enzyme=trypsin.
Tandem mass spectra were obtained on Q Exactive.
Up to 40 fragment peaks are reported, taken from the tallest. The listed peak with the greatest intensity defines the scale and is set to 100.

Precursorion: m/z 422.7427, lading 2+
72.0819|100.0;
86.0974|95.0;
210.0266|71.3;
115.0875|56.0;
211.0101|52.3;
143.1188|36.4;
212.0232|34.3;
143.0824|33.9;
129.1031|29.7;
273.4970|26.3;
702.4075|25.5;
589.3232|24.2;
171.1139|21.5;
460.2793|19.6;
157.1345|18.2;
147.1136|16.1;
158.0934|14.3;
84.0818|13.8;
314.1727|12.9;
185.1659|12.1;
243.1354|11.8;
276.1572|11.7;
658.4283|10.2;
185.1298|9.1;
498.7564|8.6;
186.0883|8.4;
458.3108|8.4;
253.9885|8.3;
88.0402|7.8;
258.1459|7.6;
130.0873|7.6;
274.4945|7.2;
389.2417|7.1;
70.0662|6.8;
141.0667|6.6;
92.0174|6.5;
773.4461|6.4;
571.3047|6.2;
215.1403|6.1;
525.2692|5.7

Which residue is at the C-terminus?
K, that is, lysine.

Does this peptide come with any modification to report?
No, there is none to report.

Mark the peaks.
y1 147.11 | y2 276.16 | y3 389.24 | y4 460.28 | y5 589.32 | y6 702.41 | y7 773.45 | b2 143.08 | y1-H2O 129.10 | y1-NH3 130.09 | y2-H2O 258.15 | a2 115.09 | internal-ALE 314.17 | immonium K-NH3 84.08 | immonium L/I 86.10

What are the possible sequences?
AALEALEK
Match probability: 0.99

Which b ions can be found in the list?
b2.

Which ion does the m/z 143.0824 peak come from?
m/z 143.0824 is b2: the first 2 residues (AA), charge 1+.

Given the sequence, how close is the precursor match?
Error in ppm: +0.8 (calculated m/z 422.7424).

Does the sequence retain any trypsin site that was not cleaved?
Missed cleavages: none.